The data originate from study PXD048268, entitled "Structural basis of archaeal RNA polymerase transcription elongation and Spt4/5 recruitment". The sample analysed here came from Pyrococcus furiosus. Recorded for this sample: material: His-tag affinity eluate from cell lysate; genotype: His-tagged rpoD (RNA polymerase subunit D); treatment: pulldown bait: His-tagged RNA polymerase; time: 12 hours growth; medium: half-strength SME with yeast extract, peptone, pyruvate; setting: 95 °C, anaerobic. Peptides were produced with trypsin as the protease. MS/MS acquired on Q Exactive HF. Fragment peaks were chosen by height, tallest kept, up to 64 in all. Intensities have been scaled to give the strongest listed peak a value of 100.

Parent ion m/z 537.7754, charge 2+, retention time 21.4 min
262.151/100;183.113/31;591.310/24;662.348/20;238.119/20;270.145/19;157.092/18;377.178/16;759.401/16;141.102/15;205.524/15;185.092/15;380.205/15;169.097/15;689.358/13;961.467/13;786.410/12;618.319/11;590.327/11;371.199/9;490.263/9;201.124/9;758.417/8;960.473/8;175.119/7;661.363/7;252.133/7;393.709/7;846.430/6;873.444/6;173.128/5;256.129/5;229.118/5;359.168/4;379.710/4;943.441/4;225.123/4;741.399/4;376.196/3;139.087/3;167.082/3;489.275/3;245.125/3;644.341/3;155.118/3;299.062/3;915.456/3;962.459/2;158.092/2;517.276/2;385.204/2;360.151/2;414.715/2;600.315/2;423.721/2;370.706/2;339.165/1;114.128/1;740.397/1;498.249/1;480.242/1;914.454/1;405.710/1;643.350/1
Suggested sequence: none found
Measured neutral mass: 1073.536 Da